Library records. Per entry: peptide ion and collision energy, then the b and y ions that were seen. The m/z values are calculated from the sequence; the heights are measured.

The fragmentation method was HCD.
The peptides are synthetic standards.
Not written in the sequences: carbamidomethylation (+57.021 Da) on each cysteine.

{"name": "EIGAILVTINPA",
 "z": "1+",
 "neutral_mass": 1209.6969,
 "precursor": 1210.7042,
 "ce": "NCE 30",
 "peakList": [[187.108, 15, "y2"], [243.134, 10, "b2"], [300.155, 8, "b3"], [301.151, 17, "y3"], [371.193, 49, "b4"], [484.277, 100, "b5"], [597.361, 56, "b6"], [696.429, 30, "b7"], [797.477, 19, "b8"]]}

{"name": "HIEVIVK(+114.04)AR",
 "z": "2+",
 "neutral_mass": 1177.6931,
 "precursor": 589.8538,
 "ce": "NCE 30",
 "peakList": [[175.119, 4, "y1"], [251.150, 38, "b2"], [380.193, 8, "b3"], [479.261, 7, "b4"], [488.294, 4, "y3"], [587.362, 9, "y4"], [592.345, 3, "b5"], [691.414, 2, "b6"], [700.446, 14, "y5"], [799.515, 18, "y6"], [928.557, 100, "y7"], [1041.641, 27, "y8"]]}

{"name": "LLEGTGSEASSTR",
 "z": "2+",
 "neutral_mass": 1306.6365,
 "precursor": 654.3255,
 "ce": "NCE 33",
 "peakList": [[175.119, 7, "y1"], [227.175, 58, "b2"], [276.167, 3, "y2"], [356.218, 6, "b3"], [363.199, 7, "y3"], [448.209, 2, "y9(2+)"], [450.231, 18, "y4"], [521.268, 31, "y5"], [541.241, 2, "y11(2+)"], [597.784, 2, "y12(2+)"], [650.310, 20, "y6"], [737.342, 21, "y7"], [794.364, 61, "y8"], [895.412, 24, "y9"], [952.433, 82, "y10"], [1081.476, 100, "y11"], [1194.560, 8, "y12"]]}

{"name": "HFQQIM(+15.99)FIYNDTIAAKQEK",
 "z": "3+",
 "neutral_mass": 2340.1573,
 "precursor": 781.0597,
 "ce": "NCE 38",
 "peakList": [[147.113, 31, "y1"], [271.130, 14, "b4(2+)"], [285.135, 55, "b2"], [327.672, 58, "b5(2+)"], [401.189, 65, "b6(2+)"], [404.214, 30, "y3"], [413.193, 24, "b3"], [532.309, 38, "y4"], [541.252, 100, "b4"], [603.346, 38, "y5"], [654.336, 99, "b5"], [674.383, 64, "y6"], [787.467, 19, "y7"], [801.371, 89, "b6"], [888.515, 16, "y8"], [948.440, 57, "b7"], [1003.542, 18, "y9"], [1033.512, 9, "b17(2+)"], [1061.524, 18, "b8"], [1117.585, 19, "y10"], [1280.648, 13, "y11"]]}

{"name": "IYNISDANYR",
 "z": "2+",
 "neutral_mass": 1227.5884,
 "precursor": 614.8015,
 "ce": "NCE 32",
 "peakList": [[175.119, 6, "y1"], [277.155, 30, "b2"], [338.182, 3, "y2"], [391.198, 35, "b3"], [452.225, 3, "y3"], [504.282, 1, "b4"], [523.262, 31, "y4"], [638.289, 18, "y5"], [725.321, 100, "y6"], [838.405, 34, "y7"], [952.448, 90, "y8"], [1115.512, 20, "y9"]]}

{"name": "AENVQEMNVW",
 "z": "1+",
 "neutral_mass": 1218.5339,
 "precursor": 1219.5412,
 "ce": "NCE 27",
 "peakList": [[315.130, 26, "b3"], [414.198, 44, "b4"], [542.257, 15, "b5"], [671.299, 50, "b6"], [802.340, 31, "b7"], [916.383, 37, "b8"], [1015.451, 100, "b9"]]}

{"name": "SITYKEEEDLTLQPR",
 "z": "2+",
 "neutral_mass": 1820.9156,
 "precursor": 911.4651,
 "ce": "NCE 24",
 "peakList": [[272.172, 67, "y2"], [400.230, 33, "y3"], [679.352, 33, "y11(2+)"], [727.446, 33, "y6"], [760.883, 67, "y12(2+)"], [811.407, 100, "y13(2+)"], [1100.558, 33, "y9"], [1229.601, 100, "y10"], [1357.696, 33, "y11"], [1550.758, 33, "b13"]]}

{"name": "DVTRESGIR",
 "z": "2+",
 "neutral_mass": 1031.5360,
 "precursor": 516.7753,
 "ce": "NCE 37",
 "peakList": [[175.119, 76, "y1"], [215.103, 16, "b2"], [288.203, 3, "y2"], [316.150, 3, "b3"], [345.224, 6, "y3"], [359.204, 5, "y6(2+)"], [409.728, 9, "y7(2+)"], [432.257, 29, "y4"], [459.262, 100, "y8(2+)"], [472.251, 9, "b4"], [561.299, 31, "y5"], [601.294, 5, "b5"], [688.326, 4, "b6"], [745.348, 36, "b7"], [858.432, 20, "b8"]]}

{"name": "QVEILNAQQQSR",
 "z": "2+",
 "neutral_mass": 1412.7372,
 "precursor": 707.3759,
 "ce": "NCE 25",
 "peakList": [[175.119, 6, "y1"], [228.134, 36, "b2"], [262.151, 15, "y2"], [357.177, 37, "b3"], [390.210, 16, "y3"], [416.207, 2, "y7(2+)"], [470.261, 27, "b4"], [472.749, 6, "y8(2+)"], [518.268, 23, "y4"], [529.291, 6, "y9(2+)"], [583.345, 12, "b5"], [593.812, 4, "y10(2+)"], [643.347, 2, "y11(2+)"], [646.327, 34, "y5"], [697.388, 5, "b6"], [717.364, 43, "y6"], [768.425, 4, "b7"], [831.407, 100, "y7"], [896.484, 2, "b8"], [944.491, 77, "y8"], [1024.542, 1, "b9"], [1057.575, 31, "y9"], [1152.601, 1, "b10"], [1186.617, 54, "y10"], [1285.686, 2, "y11"]]}

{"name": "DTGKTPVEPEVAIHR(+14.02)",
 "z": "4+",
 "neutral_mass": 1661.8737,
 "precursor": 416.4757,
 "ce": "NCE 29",
 "peakList": [[163.600, 3, "y2(2+)"], [189.135, 41, "y1"], [217.082, 26, "b2"], [220.142, 4, "y3(2+)"], [255.661, 11, "y4(2+)"], [279.164, 28, "y7(3+)"], [300.653, 11, "b6(2+)"], [305.195, 9, "y5(2+)"], [326.194, 30, "y2"], [387.552, 3, "y10(3+)"], [402.198, 9, "b4"], [418.243, 81, "y7(2+)"], [439.278, 49, "y3"], [482.764, 3, "y8(2+)"], [503.246, 28, "b5"], [510.315, 100, "y4"], [580.825, 9, "y10(2+)"], [600.299, 10, "b6"], [609.383, 69, "y5"], [631.349, 3, "y11(2+)"], [699.367, 17, "b7"], [738.426, 41, "y6"], [828.410, 3, "b8"], [835.478, 37, "y7"], [964.521, 9, "y8"], [1063.589, 3, "y9"]]}

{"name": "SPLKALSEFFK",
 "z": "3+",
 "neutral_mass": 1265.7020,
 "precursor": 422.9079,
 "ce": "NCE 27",
 "peakList": [[147.113, 36, "y1"], [185.092, 33, "b2"], [221.128, 3, "y3(2+)"], [249.158, 3, "b5(2+)"], [294.181, 42, "y2"], [298.176, 9, "b3"], [305.700, 6, "b6(2+)"], [329.166, 9, "y5(2+)"], [426.271, 6, "b4"], [441.250, 64, "y3"], [485.274, 61, "y8(2+)"], [497.308, 27, "b5"], [541.816, 85, "y9(2+)"], [570.292, 36, "y4"], [590.342, 85, "y10(2+)"], [610.392, 12, "b6"], [657.324, 100, "y5"], [697.424, 6, "b7"], [770.408, 30, "y6"], [826.467, 9, "b8"], [841.445, 94, "y7"], [969.540, 24, "y8"], [973.535, 3, "b9"], [1082.625, 6, "y9"]]}

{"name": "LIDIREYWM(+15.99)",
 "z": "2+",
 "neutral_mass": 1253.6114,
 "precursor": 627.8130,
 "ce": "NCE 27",
 "peakList": [[166.053, 37, "y1"], [227.175, 16, "b2"], [342.202, 9, "b3"], [352.133, 12, "y2"], [545.290, 2, "b8(2+)"], [571.271, 2, "y8(2+)"], [611.388, 2, "b5"], [644.238, 1, "y4"], [740.430, 6, "b6"], [800.340, 10, "y5"], [903.493, 25, "b7"], [913.424, 12, "y6"], [1028.451, 100, "y7"], [1089.573, 30, "b8"], [1141.535, 11, "y8"]]}

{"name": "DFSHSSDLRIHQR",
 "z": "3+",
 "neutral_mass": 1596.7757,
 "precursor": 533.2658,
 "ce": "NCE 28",
 "peakList": [[175.119, 3, "y1"], [263.103, 5, "b2"], [350.135, 1, "b3"], [411.756, 100, "y6(2+)"], [440.236, 3, "y3"], [487.194, 3, "b4"], [512.786, 4, "y8(2+)"], [553.320, 1, "y4"], [556.302, 22, "y9(2+)"], [574.226, 2, "b5"], [624.831, 16, "y10(2+)"], [661.258, 2, "b6"], [668.347, 30, "y11(2+)"], [776.285, 23, "b7"]]}

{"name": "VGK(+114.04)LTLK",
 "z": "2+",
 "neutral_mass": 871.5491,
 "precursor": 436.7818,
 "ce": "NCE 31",
 "peakList": [[147.113, 27, "y1"], [157.097, 9, "b2"], [260.197, 13, "y2"], [358.737, 12, "y5(2+)"], [361.245, 19, "y3"], [387.248, 7, "y6(2+)"], [399.235, 13, "b3"], [474.329, 22, "y4"], [512.319, 4, "b4"], [613.367, 5, "b5"], [716.466, 54, "y5"], [726.451, 2, "b6"], [773.488, 100, "y6"]]}